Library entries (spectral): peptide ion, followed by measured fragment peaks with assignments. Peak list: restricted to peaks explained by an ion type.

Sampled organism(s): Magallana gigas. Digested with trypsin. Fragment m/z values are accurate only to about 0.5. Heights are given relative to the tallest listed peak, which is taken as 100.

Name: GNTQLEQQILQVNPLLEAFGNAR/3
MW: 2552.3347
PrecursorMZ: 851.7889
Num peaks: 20
417.32 56 y4
564.26 65 y5
601.47 57 y11++
635.32 57 y6
764.33 61 y7
771.56 70 y14++
828.41 51 y15++
839.15 63 b15++
877.49 58 y8
895.72 67 b16++
956.13 58 y17++
960.23 42 b17++
995.76 79 b18++
1012.52 55 b9
1069.29 84 b19++
1087.54 100 y10
1088.57 53 y10 iso1
1125.61 42 b10
1190.57 38 b22++
1201.63 59 y11
Posterior probability: 0.99

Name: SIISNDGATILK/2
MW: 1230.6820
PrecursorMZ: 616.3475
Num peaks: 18
201.09 11 b2
260.24 8 y2
314.30 10 b3
474.37 10 y4
507.46 10 y10-H2O++
516.44 100 y10++
602.33 13 y6
607.58 35 parent-H2O++
717.59 13 y7
831.53 19 y8
832.56 6 y8 iso1
918.54 60 y9
919.53 18 y9 iso1
954.50 5 b10-H2O
972.49 5 b10
1031.56 51 y10
1032.57 19 y10 iso1
1085.60 5 b11
Posterior probability: 0.99

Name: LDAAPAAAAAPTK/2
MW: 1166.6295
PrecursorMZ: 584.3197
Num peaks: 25
229.14 6 b2
300.26 14 b3
343.29 7 a4
345.30 7 y3
353.27 4 b4-H2O
371.27 22 b4
372.24 2 b4 iso1
399.43 8 y9++
416.31 9 y4
487.33 3 y5
539.39 5 b6
558.32 5 y6
610.41 4 b7
629.38 3 y7
681.28 3 b8
700.35 2 y8
734.37 2 b9-H2O
752.41 9 b9
797.50 100 y9
798.48 21 y9 iso1
823.47 7 b10
824.48 2 b10 iso1
868.50 5 y10
939.51 10 y11
940.60 2 y11 iso1
Posterior probability: 0.99